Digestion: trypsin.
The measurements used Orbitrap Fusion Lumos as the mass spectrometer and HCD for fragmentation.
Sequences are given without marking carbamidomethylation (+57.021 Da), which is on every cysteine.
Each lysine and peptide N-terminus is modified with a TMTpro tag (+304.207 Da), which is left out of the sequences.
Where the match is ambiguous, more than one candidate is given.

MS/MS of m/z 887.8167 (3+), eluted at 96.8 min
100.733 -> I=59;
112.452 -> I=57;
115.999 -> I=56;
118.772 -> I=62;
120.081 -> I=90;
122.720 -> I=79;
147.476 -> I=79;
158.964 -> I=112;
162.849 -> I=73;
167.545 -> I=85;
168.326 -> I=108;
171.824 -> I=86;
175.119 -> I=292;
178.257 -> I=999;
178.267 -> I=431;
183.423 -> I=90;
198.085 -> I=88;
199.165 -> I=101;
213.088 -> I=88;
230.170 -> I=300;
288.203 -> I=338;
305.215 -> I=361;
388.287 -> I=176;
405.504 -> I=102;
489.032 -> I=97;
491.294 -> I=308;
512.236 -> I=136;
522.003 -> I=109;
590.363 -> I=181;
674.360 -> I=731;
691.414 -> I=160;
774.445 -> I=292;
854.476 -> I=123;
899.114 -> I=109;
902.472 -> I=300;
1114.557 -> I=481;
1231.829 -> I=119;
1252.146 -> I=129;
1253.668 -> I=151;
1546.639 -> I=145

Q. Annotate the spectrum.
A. 175.119 is y1 +R | 288.203 is y2 +L | 674.360 is y5 +AWE | 902.472 is y7 +ID | 1114.557 is y9 +PD | 491.294 is b1 +W | 590.363 is b2 +V | 691.414 is b3 +T | 854.476 is b4 +Y | 774.445 is b7++ +FNK | 213.088 is internal PD | 512.236 is internal PDIDA | 120.081 is F immonium | 305.215 is tag ion

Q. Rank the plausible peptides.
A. WVTYFNKPDIDAWELR
Confidence: near certain
Other candidates: -

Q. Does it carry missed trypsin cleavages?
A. None present.

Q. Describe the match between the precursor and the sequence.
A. The m/z calculates to 887.8155, so the error is +1.3 ppm.

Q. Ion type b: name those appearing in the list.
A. b1, b2, b3, b4 and b7.